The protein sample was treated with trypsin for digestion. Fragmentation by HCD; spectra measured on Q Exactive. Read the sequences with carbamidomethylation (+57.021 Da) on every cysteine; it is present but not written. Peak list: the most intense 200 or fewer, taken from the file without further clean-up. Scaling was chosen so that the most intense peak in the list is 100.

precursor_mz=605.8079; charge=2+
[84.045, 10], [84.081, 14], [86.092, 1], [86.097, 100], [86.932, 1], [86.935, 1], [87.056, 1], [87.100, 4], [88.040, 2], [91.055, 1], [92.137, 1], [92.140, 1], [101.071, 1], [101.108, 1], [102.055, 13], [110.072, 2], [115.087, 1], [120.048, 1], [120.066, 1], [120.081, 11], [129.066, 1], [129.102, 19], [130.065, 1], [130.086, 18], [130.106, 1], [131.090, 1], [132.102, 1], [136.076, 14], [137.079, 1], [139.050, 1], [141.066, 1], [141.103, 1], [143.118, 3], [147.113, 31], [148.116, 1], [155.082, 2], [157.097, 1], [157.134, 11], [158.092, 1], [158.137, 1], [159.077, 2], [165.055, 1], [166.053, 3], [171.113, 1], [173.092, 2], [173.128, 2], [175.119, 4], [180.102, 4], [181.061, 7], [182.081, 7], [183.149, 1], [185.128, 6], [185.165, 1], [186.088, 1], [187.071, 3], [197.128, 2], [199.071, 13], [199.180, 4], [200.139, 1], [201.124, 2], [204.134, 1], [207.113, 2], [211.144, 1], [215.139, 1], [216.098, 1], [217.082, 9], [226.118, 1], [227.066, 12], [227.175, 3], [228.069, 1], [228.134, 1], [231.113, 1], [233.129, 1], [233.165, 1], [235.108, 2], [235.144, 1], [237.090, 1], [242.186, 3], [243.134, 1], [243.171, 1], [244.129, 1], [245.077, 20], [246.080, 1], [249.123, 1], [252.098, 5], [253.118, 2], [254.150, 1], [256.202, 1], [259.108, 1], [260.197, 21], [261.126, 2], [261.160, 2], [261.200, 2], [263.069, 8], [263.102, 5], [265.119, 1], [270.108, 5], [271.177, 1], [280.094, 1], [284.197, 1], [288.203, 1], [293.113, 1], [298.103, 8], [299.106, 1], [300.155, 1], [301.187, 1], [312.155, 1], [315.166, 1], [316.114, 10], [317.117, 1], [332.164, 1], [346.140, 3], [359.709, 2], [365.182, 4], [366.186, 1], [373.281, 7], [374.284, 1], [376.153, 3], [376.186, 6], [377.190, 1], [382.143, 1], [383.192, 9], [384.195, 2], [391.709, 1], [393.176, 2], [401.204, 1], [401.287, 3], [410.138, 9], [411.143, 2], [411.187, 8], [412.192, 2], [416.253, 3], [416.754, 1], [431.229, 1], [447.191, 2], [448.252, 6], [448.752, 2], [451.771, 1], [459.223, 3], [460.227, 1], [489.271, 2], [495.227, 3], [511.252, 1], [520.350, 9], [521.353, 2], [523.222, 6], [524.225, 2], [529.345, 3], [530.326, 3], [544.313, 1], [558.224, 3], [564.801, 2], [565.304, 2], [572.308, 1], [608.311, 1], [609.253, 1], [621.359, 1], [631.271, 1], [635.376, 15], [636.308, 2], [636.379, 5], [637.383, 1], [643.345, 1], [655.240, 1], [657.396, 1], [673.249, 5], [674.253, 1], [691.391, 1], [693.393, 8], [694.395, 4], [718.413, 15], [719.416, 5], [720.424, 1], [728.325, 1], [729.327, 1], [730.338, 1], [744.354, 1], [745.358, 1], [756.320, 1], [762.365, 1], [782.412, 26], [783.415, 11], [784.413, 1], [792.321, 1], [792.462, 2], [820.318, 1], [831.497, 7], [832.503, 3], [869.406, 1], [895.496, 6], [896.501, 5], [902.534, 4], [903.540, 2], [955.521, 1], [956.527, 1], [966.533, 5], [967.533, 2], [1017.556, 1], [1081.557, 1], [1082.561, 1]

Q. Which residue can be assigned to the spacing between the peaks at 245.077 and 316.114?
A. Between the peaks lies a gap of 71.037, matching alanine (A), for which the residue mass is 71.037.

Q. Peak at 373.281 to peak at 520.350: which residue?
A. Gap of 147.069 observed, consistent with residue mass 147.068 for phenylalanine (F).

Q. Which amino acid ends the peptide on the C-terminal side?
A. Lysine (K)

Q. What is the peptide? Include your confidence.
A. EDALM(+15.99)DFLLK
Reliability: almost certain

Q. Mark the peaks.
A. 84.045 imm. E-H2O, 84.081 imm. K-NH3, 86.097 imm. L/I, 88.040 imm. D, 101.108 imm. K, 102.055 a1, 120.081 imm. F, 129.102 y1-H2O, 130.086 y1-NH3, 130.106 y1-H2O isotope, 131.090 y1-NH3 isotope, 147.113 y1, 148.116 y1 isotope, 157.134 internal AL-CO, 158.137 internal AL-CO isotope, 159.077 internal DA-CO, 185.128 internal AL, 187.071 internal DA, 199.180 internal LL-CO, 217.082 a2, 227.066 b2-H2O, 227.175 internal LL, 228.069 b2-H2O isotope, 233.165 internal FL-CO, 235.108 internal DF-CO, 242.186 y2-H2O, 243.171 y2-NH3, 245.077 b2, 246.080 b2 isotope, 260.197 y2, 261.126 internal LM(+15.99), 261.160 internal FL, 261.200 y2 isotope, 263.069 internal M(+15.99)D, 263.102 internal DF, 298.103 b3-H2O, 299.106 b3-H2O isotope, 300.155 internal DAL, 316.114 b3, 317.117 b3 isotope, 332.164 internal ALM(+15.99), 359.709 y6-CH4SO++, 373.281 y3, 374.284 y3 isotope, 376.153 internal LM(+15.99)D, 376.186 internal DFL, 377.190 internal DFL isotope, 383.192 y6-NH3++, 391.709 y6++, 410.138 internal M(+15.99)DF, 411.143 internal M(+15.99)DF isotope, 411.187 b4-H2O, 412.192 b4-H2O isotope, 416.253 y7-CH4SO++, 416.754 y7-CH4SO++ isotope, 447.191 internal DALM(+15.99), 448.252 y7++, 448.752 y7++ isotope, 489.271 internal DFLL, 520.350 y4, 521.353 y4 isotope, 523.222 internal LM(+15.99)DF, 524.225 internal LM(+15.99)DF isotope, 558.224 b5-H2O, 635.376 y5, 636.379 y5 isotope, 637.383 y5 2nd isotope, 673.249 b6-H2O, 674.253 b6-H2O isotope, 718.413 y6-CH4SO, 719.416 y6-CH4SO isotope, 720.424 y6-CH4SO 2nd isotope, 782.412 y6, 783.415 y6 isotope, 784.413 y6 2nd isotope, 820.318 b7-H2O, 831.497 y7-CH4SO, 832.503 y7-CH4SO isotope, 895.496 y7, 896.501 y7 isotope, 902.534 y8-CH4SO, 903.540 y8-CH4SO isotope, 966.533 y8, 967.533 y8 isotope, 1017.556 y9-CH4SO, 1081.557 y9, 1082.561 y9 isotope

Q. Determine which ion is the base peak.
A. It is imm. L/I at m/z 86.097: the immonium ion of leucine or isoleucine.

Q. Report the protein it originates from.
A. DUF1911 domain-containing protein (Cthe_2855, A3DJC5, Acetivibrio thermocellus), residues 133 to 142; it is shared, with other genes numbering 3.